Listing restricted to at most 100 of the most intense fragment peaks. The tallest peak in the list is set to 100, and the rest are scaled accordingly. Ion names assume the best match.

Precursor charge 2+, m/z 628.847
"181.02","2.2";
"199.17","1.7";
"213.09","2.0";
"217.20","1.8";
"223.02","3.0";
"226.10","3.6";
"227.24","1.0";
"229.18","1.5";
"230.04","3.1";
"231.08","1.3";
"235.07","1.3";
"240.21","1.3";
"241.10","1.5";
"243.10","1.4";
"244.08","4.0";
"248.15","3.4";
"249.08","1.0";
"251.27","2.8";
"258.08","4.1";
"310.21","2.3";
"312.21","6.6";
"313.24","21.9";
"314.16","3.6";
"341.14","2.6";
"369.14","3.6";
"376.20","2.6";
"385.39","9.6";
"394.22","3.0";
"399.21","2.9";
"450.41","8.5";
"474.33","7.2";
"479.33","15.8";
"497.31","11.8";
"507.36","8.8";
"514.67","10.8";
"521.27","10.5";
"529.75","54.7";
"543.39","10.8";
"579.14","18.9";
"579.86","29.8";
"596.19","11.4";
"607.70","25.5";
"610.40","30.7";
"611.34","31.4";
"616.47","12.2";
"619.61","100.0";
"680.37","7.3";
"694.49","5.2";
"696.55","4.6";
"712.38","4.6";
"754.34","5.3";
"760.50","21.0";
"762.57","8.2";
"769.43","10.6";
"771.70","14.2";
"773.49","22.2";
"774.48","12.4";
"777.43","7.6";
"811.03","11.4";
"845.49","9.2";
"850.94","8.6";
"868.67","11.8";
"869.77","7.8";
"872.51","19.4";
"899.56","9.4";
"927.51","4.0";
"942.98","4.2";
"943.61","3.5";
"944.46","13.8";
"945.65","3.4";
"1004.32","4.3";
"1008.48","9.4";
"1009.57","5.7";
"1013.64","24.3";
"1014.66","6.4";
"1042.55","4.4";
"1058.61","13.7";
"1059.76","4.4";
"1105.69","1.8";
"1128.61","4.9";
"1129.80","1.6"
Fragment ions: y2 at 313.24, y6 at 773.49, y7 at 872.51, y8 at 1058.61, y8++ at 529.75, b2 at 199.17, b3 at 385.39, b8 at 944.46, y4-H2O at 497.31, precursor-H2O++ at 619.61, y6 M+1 at 774.48, b8 M+1 at 945.65, y8 M+1 at 1059.76
Candidate sequences:
1) VVWVEESDK[Label:2H(4)]R[Label:13C(6)]: 99%
PTMs: a SILAC label on K9 and a heavy SILAC label on R10 | Theoretical neutral mass: 1255.6806 Da | Explained intensity: 36% | Backbone bonds with an ion: 4 of 9 | Protein match: ATP-dependent RNA helicase DDX3X (DDX3X, O00571) | Location: 419-428 | Organism: Homo sapiens | Neutral mass: 1255.679 Da | Order taken from the database: E5-D8, K9-R10

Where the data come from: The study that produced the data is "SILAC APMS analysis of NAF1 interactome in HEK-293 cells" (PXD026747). Taxon: Homo sapiens. The sample: strain: Flp-In T-REx 293; material: cells; time: 3 h induction. Proteolysis was carried out with trypsin. The instrument was LTQ Orbitrap Elite. MS2 resolution: low (0.5 m/z tolerance).